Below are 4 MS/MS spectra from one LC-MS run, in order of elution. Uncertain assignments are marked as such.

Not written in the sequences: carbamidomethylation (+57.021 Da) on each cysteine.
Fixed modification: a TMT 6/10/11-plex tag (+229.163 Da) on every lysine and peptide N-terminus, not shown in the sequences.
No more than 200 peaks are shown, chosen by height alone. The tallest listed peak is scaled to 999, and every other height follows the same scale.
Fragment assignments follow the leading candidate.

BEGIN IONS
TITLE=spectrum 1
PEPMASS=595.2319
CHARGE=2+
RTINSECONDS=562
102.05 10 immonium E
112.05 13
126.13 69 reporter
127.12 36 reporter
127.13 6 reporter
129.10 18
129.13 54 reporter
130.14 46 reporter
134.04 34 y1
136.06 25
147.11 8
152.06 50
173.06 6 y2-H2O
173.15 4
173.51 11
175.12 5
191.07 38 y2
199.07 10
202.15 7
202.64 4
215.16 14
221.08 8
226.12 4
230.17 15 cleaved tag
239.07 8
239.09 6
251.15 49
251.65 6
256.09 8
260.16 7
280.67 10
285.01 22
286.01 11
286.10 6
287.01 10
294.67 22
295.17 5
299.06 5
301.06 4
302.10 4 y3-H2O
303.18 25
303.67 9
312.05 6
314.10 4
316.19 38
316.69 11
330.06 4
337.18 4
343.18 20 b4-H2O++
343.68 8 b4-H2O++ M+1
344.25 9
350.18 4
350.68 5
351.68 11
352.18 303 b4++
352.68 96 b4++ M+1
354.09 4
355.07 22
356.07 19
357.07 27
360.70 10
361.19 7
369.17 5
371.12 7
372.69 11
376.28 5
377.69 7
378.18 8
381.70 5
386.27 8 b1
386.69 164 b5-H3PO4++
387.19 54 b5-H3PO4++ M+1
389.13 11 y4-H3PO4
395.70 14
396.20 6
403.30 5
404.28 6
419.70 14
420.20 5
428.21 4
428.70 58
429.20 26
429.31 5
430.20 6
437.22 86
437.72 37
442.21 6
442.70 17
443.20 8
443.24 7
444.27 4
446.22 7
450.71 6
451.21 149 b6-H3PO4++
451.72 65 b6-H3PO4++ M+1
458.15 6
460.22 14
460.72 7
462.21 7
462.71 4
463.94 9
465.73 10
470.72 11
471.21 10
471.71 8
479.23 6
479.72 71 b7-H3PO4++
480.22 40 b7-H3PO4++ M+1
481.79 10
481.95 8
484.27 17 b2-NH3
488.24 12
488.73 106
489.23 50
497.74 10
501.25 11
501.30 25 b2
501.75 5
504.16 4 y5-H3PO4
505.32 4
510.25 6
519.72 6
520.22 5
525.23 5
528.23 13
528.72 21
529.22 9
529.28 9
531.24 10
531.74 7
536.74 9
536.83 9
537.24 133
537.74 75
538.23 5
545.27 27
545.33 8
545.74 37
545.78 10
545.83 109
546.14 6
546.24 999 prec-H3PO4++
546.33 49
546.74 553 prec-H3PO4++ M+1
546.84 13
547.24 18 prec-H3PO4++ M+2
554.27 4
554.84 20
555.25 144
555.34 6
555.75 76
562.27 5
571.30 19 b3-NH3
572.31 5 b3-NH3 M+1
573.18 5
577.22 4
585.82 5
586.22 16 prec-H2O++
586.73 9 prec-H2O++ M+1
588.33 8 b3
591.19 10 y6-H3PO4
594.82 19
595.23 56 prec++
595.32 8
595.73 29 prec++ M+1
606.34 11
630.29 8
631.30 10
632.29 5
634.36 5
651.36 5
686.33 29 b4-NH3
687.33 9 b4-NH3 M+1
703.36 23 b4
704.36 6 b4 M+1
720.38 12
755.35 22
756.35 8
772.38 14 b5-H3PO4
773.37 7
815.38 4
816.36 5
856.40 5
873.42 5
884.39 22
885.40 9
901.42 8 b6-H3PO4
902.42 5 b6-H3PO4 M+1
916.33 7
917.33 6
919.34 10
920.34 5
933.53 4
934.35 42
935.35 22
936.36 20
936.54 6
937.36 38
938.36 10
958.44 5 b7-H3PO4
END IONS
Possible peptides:
  RDSDS(+79.97)EGD - fairly confident, 85%
Calculated monoisotopic mass: 1188.4499 Da | From protein: Phosducin-like protein 3 (PDCL3, Q9H2J4) | Order not fixed by the main ion series: S5-E6

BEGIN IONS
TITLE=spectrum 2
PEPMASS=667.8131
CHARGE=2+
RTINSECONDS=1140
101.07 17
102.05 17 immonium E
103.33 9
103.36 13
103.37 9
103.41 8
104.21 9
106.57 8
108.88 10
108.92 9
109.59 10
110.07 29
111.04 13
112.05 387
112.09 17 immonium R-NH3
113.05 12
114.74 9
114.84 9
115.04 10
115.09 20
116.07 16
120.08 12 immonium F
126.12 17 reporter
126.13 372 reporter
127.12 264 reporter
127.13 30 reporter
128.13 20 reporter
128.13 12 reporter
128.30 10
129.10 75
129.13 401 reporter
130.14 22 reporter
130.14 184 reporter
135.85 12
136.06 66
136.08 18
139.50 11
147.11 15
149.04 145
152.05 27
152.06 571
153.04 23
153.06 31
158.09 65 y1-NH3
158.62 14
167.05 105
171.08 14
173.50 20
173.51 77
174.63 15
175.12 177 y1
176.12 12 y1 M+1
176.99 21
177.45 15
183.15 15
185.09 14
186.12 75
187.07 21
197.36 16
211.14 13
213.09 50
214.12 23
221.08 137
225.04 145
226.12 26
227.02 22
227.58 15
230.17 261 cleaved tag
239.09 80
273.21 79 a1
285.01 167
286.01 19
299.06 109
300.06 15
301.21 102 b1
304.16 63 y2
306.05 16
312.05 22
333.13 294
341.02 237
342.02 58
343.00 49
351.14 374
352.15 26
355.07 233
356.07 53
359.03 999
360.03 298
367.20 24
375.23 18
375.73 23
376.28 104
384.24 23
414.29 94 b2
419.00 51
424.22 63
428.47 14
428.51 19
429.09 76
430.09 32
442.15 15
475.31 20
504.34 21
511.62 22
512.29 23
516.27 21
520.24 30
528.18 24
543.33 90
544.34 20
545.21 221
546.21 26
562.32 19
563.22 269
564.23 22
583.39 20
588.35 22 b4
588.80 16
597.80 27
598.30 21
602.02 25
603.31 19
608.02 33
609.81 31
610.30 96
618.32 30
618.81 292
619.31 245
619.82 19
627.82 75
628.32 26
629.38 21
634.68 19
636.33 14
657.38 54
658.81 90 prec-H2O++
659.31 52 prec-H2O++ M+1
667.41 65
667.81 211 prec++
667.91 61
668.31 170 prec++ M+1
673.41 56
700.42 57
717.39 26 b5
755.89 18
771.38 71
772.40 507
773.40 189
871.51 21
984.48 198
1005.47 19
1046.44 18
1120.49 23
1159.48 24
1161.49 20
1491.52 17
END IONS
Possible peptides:
  ALSSES(+79.97)FER - tentative, 55%

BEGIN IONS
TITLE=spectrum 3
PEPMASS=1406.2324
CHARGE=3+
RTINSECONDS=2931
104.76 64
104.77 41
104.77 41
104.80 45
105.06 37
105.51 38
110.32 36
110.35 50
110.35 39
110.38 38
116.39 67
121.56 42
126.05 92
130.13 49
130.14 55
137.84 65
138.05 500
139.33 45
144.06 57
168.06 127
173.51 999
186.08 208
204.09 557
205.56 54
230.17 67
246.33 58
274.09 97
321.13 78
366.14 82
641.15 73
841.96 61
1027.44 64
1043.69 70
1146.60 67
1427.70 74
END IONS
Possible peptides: unidentified

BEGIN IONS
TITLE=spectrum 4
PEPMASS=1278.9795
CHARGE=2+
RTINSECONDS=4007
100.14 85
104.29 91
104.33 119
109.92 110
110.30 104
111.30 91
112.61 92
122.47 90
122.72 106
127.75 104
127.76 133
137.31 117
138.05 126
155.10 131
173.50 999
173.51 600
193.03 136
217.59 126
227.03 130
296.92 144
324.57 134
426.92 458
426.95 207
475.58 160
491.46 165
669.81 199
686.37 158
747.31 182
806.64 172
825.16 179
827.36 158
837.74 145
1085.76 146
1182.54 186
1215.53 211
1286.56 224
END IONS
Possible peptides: unassigned

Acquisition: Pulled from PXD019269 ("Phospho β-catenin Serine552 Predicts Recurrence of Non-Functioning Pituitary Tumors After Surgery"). Sample species: Homo sapiens. Sample details: material: pituitary tumour tissue; clinical group: non-functioning pituitary tumour; extract: TiO2 phosphopeptide enrichment; tmt channels: non-invasive/non-recurrent (126), invasive (127, 129), recurrent (130); fraction: bRPLC fraction 5. The proteins had been digested by trypsin. Precursors were fragmented using HCD; instrument: LTQ Orbitrap.